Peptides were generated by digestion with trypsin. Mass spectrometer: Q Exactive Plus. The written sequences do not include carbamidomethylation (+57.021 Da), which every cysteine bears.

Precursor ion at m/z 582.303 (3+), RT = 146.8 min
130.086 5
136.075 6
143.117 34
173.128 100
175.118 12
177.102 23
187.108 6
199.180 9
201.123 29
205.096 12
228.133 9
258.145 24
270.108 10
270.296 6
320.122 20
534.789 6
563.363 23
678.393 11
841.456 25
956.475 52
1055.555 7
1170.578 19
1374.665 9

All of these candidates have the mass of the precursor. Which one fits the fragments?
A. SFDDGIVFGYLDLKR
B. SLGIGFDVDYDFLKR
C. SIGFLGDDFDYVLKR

B, that is, SLGIGFDVDYDFLKR. Matched b and y fragment ions: 1 for A, 10 for B and 5 for C.

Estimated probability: 99%
Peak annotations:
mz,ion
136.08,Y immonium
173.13,a2
175.12,y1
177.10,int GF-CO
201.12,b2
205.10,int GF
228.13,int GIG
258.15,b3
320.12,int GFD
563.36,y4
678.39,y5
841.46,y6
956.48,y7
1055.56,y8
1170.58,y9
1374.67,y11